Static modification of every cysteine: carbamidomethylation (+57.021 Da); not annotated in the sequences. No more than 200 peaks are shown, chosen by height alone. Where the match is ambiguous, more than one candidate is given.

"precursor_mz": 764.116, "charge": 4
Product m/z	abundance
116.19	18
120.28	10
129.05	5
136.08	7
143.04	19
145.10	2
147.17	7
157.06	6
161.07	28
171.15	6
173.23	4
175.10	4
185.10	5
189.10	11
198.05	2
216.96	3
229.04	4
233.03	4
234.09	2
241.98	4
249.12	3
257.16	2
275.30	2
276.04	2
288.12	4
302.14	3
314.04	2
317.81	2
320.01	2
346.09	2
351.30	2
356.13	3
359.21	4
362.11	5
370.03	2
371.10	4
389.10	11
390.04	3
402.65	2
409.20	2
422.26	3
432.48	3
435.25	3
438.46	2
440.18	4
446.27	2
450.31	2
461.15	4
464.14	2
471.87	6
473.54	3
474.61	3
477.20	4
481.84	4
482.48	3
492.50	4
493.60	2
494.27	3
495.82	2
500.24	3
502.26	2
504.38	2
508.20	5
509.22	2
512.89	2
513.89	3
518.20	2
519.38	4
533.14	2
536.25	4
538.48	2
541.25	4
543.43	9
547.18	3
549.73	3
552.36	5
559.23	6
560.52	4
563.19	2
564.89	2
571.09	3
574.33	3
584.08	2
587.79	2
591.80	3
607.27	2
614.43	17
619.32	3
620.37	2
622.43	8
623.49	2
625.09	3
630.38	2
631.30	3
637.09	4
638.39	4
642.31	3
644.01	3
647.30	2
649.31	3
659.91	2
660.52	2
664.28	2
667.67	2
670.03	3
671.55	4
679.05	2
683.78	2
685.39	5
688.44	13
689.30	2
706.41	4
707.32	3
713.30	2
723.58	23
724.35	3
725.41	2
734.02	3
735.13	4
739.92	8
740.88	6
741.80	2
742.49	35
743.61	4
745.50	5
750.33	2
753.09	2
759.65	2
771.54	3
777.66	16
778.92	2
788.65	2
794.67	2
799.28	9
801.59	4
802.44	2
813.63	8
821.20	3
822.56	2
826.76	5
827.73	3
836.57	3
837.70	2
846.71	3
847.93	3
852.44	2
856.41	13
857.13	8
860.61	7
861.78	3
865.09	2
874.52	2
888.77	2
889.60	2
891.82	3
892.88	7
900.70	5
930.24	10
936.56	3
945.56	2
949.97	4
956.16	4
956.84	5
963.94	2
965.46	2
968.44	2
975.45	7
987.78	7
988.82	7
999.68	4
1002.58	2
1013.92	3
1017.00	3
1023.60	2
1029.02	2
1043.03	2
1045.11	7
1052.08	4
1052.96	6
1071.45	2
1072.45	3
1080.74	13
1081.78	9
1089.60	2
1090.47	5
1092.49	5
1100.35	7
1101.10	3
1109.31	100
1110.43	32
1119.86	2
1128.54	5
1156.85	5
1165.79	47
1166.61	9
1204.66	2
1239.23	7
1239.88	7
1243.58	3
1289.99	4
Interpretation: STN(deam)GDTFLGGEDFDNRVVEYLTAEFKK, 90%
Measured neutral mass: 3052.435 Da
Fragment matches:
imm(F)	120.28
imm(Y)	136.08
y1	147.17
a2	161.07
b2	189.10
y10^2 or y15-H2O^3	614.43
y5	622.43
y5 isotope	623.49
y6	723.58
y20^3 or b15-H2O^2	777.66
y13^2	799.28
y7	836.57
y14^2	856.41
y15^2	930.24
y8	999.68
y18^2 or b11	1080.74
y19^2	1109.31
y20^2	1165.79

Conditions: Derived from Methylorubrum extorquens PA1. The peptides come from proteins digested with trypsin. Mass spectrometer Orbitrap Fusion, fragmentation HCD. Low-resolution MS/MS; allow 0.5 m/z on fragment masses.